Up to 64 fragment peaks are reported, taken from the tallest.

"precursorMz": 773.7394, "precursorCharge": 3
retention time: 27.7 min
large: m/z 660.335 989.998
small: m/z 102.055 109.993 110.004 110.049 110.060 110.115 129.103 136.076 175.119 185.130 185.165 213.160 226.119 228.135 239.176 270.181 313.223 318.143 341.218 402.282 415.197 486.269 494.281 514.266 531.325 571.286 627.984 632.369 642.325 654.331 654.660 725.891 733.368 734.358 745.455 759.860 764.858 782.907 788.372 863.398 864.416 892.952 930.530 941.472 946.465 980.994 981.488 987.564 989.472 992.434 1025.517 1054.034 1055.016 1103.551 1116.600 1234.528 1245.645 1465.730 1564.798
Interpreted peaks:
| m/z | ion |
|---|---|
| 102.055 | imm(E) |
| 136.076 | imm(Y) |
| 175.119 | y1 |
| 185.165 | a2 |
| 213.160 | b2 |
| 226.119 | int GAP |
| 228.135 | int VGA |
| 270.181 | b3 |
| 313.223 | a4 |
| 318.143 | int PGY |
| 341.218 | b4 |
| 402.282 | y3 |
| 415.197 | int PPGY |
| 494.281 | y9^2+ |
| 514.266 | int PPGYV |
| 531.325 | y4 |
| 571.286 | int PPGYVG |
| 632.369 | y5 |
| 733.368 | y13^2+ |
| 745.455 | y6 |
| 782.907 | y14^2+ |
| 892.952 | y16^2+ |
| 930.530 | y8 |
| 941.472 | y17^2+ |
| 980.994 | y18-18^2+ |
| 981.488 | y18-17^2+ |
| 987.564 | y9 |
| 989.998 | y18^2+ |
| 1025.517 | y19^2+ |
| 1054.034 | y20^2+ |
| 1116.600 | y10 |
| 1245.645 | y11 |
| 1465.730 | y13 |
| 1564.798 | y14 |
Suggested sequence: LVGAPPGYVGYEEGGQLTEKVR
Probability: 99%
PTMs: none | Chemical formula: C104H163N27O33 | Theoretical neutral mass: 2318.1907 Da | Precursor error: +2.5 ppm | Cleavages seen: 16 of 21 | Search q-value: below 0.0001 | Source protein: ATPase AAA-2 domain protein (Celly_2413, F0RHG4) | Observed mass: 2318.196 Da | Stretches of unproven order: L1-V2, G7-Y8, G10-Y11, G15-Q16, K20-V21

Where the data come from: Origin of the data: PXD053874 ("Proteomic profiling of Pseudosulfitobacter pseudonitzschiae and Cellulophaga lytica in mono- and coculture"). Species in the dataset: Cellulophaga lytica and Pseudosulfitobacter pseudonitzschiae. The sample: material: cells from agar colonies; medium: RMAR agar (1.2% agar). Digestion protease: trypsin. Instrument: Orbitrap Exploris 480, HCD.